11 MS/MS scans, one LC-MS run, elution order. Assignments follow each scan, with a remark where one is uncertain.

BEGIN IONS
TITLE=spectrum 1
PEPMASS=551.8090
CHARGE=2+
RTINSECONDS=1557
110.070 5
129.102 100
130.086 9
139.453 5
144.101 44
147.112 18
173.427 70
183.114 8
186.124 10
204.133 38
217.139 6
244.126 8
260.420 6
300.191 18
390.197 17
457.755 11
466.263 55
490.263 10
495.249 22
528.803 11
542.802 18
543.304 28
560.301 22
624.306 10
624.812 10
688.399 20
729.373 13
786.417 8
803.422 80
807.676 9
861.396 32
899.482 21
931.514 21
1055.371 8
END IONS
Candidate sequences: not identified
Measured neutral mass: 1101.603 Da

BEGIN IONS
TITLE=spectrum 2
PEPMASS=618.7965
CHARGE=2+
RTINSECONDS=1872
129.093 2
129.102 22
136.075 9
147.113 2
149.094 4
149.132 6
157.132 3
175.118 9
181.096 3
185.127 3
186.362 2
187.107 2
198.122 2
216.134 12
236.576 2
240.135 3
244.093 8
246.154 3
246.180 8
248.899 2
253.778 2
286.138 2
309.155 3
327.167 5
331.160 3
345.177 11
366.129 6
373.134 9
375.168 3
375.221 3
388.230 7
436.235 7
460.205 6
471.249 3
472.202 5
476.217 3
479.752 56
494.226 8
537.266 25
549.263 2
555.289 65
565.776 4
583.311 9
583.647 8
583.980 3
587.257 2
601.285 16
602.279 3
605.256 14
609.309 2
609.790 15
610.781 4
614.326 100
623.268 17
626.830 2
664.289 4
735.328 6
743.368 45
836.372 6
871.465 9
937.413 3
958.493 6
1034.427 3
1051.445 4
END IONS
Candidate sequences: {"YN[Deamidated]SKEPEAAAR": 0.99}
PTMs: deamidation on N2; Chemical formula: C52H81N15O20; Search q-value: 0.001; Measured neutral mass: 1235.578 Da; Order taken from the database: P6-E7
Fragment ions:
614.33	y6
479.75	y9^2
743.37	y7
537.27	y10^2
623.27	b5
609.79	precursor-H2O^2
605.26	b5-H2O
216.13	SK internal
345.18	SKE internal
871.47	y8
175.12	y1
136.08	imm Y
494.23	b4
388.23	y4
436.24	y8^2
958.49	y9
366.13	b3
460.21	N[Deamidated]SKE internal
327.17	SKE-H2O internal
476.22	b4-H2O
246.15	y2
331.16	N[Deamidated]SK internal
198.12	SK-H2O internal

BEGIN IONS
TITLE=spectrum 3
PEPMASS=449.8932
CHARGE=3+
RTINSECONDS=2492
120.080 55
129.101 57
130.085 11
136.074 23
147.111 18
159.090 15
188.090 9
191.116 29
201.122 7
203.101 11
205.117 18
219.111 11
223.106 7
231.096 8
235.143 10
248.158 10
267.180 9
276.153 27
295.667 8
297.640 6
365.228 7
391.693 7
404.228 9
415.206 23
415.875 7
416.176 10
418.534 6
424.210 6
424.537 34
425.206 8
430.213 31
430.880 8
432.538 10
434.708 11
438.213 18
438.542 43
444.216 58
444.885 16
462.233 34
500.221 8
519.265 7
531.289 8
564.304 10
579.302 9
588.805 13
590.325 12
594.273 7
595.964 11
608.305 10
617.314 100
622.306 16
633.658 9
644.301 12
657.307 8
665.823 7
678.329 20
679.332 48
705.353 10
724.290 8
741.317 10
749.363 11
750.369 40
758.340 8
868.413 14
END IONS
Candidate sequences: {"NGDRVTDK[Carboxymethyl]WAK": 0.40, "NGDRVTDKWAK[Carboxymethyl]": 0.15}
The site of the modification is ambiguous.
Measured neutral mass: 1346.658 Da
Fragment ions (first sequence):
617.31	y10^2
444.22	precursor-NH3^3
129.10	y1-H2O
147.11	y1
159.09	imm W
588.81	y9^2
590.33	y4
130.09	y1-NH3
705.35	y5
741.32	b7-NH3
608.31	y10-H2O^2
404.23	y3
295.67	y4^2
531.29	y8^2
758.34	b7
201.12	y2-NH3

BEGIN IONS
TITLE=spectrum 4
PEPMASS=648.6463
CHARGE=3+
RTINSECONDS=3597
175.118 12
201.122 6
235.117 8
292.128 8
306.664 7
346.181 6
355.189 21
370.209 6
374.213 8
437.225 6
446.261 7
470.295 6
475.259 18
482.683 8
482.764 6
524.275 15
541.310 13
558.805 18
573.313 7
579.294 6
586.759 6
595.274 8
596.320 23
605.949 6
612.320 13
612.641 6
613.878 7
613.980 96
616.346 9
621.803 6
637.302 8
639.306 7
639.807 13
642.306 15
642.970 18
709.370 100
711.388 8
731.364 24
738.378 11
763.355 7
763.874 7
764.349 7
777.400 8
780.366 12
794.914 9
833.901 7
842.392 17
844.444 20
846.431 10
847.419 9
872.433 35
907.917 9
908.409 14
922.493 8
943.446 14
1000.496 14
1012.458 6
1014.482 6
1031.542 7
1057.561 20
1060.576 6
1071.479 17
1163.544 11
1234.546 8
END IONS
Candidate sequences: {"KMGTFSQYQYPHTQAR isolated at M+1": 0.99}
PTMs: none; Chemical formula: C86H127N25O25S; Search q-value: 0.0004; Measured neutral mass: 1942.917 Da (M+1 peak); Order taken from the database: G3-T4, F5-Q7, Q14-A15
Fragment ions:
709.37	y6
872.43	y7
355.19	y6^2
475.26	y4
842.39	y14^2
1071.48	b9
642.31	precursor-H2O^3
1000.50	y8
612.32	y5
780.37	b7
175.12	y1
1163.54	y9
907.92	y15^2
374.21	y3
637.30	y10-H2O^2
1234.55	b10
292.13	QY internal
235.12	PH internal
763.36	y12^2
306.66	y5^2
346.18	y6-H2O^2

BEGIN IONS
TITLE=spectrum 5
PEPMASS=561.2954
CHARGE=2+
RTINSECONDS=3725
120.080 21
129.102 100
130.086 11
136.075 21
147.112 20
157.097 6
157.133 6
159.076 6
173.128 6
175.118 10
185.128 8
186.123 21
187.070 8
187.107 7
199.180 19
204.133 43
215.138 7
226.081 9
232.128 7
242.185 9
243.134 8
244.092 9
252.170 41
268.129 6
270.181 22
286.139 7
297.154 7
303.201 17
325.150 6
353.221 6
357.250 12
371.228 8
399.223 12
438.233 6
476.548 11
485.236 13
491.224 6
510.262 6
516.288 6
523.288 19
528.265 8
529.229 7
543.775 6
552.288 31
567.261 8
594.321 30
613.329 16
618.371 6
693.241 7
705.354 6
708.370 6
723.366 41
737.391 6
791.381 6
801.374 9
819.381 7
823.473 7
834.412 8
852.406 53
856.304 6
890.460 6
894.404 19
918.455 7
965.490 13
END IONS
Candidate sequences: {"[Formyl]-KLEEAGYVGK": 0.90}
PTMs: formylation on the N-terminus; Chemical formula: C50H80N12O17; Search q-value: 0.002; Measured neutral mass: 1120.576 Da; Order taken from the database: G6-Y7
Fragment ions:
129.10	a1
852.41	y8
204.13	y2
252.17	b2-H2O
723.37	y7
552.29	precursor-H2O^2
594.32	y6
270.18	b2
136.08	imm Y
186.12	y2-H2O
147.11	y1
523.29	y5
303.20	y3
965.49	y9
399.22	b3
130.09	y1-NH3
801.37	b7-H2O
242.19	a2
371.23	a3
243.13	LE internal
528.27	b4
819.38	b7
187.11	y2-NH3
215.14	LE-CO internal
918.46	b8
705.35	y7-H2O
890.46	a8
157.10	b1

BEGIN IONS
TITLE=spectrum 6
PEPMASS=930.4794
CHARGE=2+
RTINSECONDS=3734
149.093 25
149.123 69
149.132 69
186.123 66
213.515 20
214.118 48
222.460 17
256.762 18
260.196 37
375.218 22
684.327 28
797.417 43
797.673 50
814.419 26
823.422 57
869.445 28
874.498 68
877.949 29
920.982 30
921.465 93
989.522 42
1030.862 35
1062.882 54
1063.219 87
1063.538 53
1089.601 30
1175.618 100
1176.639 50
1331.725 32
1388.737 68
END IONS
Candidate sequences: {"NVEQGGVSVDGSQVKDIK isolated at M+1": 0.90}
PTMs: none; Chemical formula: C77H131N23O30; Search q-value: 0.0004; Measured neutral mass: 1858.944 Da (M+1 peak); Order taken from the database: N1-V2, E3-Q4, G6-V7, S8-V9, G11-K15, I17-K18
Fragment ions:
1175.62	y11
921.47	precursor-NH3^2
874.50	y8
1388.74	y14
186.12	a2
823.42	y16^2
214.12	b2
989.52	y9
260.20	y2
1331.73	y13
920.98	precursor-H2O^2
684.33	b7
814.42	y16-H2O^2
375.22	y3

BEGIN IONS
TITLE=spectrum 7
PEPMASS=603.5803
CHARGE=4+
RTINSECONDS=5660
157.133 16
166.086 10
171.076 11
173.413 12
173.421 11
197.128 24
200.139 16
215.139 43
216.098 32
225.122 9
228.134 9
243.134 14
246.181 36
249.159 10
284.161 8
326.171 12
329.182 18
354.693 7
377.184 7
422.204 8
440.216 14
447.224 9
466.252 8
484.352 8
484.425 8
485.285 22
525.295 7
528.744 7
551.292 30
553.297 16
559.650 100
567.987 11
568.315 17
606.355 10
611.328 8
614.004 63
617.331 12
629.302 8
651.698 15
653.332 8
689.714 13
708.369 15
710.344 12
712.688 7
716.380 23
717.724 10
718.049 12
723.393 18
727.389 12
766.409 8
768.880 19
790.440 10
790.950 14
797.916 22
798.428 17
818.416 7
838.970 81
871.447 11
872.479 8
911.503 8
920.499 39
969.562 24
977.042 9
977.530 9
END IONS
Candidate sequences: {"ELTNIYPPRDNKPGDVILEVK isolated at M+1": 0.90}
PTMs: none; Chemical formula: C108H176N28O34; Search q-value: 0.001; Measured neutral mass: 2410.292 Da (M+1 peak); Order taken from the database: E1-L2, P8-D10, N11-K12, P13-E19, V20-K21
Fragment ions:
559.65	y15^3
838.97	y15^2
614.00	y16^3
215.14	a2
920.50	y16^2
246.18	y2
216.10	TN internal
969.56	y9
485.29	y9^2
329.18	LTN internal
723.39	y19^3
553.30	b5-H2O
200.14	NI-CO internal
651.70	y17^3
243.13	b2
440.22	b4-H2O
689.71	y18^3
326.17	b3-H2O
790.44	y14^2
606.36	y11^2
225.12	b2-H2O
228.13	NI internal
977.04	y17^2
611.33	PRDNK internal
911.50	y16-H2O^2

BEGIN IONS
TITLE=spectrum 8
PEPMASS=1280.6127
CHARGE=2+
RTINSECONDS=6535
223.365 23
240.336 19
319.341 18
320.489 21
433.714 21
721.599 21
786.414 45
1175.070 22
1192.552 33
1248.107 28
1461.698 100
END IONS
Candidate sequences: {"AM[Oxidation]KNVFDYLPTAYNEPTNVEAR isolated at M+1": 0.60}
Measured neutral mass: 2559.211 Da (M+1 peak)
Fragment ions:
1461.70	y13
786.41	y7
1192.55	y10
1248.11	precursor-CH4SO^2

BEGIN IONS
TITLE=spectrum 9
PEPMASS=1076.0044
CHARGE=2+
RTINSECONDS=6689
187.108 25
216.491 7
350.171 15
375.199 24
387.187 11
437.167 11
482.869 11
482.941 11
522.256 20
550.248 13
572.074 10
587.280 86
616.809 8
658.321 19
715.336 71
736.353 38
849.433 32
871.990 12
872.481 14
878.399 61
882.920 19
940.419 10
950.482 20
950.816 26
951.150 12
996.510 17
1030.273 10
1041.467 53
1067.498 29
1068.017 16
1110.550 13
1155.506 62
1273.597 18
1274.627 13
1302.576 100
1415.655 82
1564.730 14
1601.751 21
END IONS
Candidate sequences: {"IGTDYK[Carboxymethyl]LFNYYGAPDAER": 0.75}
Measured neutral mass: 2149.994 Da
Fragment ions:
1302.58	y11
587.28	y5
1415.66	y12
715.34	y7
1155.51	y10
878.40	y8
1041.47	y9
736.35	b6
849.43	b7
1067.50	precursor-NH3^2
375.20	y3
1601.75	y13
522.26	a5
882.92	y14^2
658.32	y6
1273.60	b10
996.51	b8
350.17	YK[Carboxymethyl] internal
1564.73	b13
1110.55	b9
550.25	b5
437.17	GTDY internal
387.19	b4
940.42	y15^2

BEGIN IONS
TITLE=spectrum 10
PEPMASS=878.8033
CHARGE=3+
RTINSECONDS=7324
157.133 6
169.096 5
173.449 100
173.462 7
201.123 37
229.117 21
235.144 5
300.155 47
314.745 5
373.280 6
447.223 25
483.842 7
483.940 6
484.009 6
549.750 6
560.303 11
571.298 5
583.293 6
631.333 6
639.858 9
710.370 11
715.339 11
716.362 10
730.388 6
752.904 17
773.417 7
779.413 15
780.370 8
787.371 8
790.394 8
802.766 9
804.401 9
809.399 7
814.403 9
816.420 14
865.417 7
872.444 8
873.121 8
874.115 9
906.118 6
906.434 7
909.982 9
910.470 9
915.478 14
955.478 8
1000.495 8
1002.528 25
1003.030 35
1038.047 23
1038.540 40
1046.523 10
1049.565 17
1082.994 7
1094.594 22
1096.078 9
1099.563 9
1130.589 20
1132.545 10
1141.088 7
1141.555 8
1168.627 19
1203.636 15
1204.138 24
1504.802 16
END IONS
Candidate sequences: unknown
Measured neutral mass: 2633.388 Da

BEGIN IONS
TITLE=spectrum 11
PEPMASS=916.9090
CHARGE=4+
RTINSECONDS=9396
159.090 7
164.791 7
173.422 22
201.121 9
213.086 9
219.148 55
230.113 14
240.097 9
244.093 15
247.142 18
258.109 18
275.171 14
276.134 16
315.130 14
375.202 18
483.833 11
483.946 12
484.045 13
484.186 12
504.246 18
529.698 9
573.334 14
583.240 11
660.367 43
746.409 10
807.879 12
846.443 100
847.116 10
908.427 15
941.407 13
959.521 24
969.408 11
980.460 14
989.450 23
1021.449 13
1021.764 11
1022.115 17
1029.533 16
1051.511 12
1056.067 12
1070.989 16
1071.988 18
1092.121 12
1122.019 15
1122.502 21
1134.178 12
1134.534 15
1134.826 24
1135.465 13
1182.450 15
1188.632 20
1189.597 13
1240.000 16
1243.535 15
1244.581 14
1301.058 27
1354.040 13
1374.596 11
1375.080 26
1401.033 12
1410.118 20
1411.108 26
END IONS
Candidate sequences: not identified
Measured neutral mass: 3663.607 Da

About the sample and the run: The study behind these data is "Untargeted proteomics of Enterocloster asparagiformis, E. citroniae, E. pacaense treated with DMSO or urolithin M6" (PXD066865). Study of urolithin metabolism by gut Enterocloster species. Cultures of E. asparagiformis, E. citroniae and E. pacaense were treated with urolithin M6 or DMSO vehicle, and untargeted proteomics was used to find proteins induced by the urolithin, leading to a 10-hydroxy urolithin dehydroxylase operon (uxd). The protein sample was treated with trypsin for digestion. Source instrument: Orbitrap Fusion.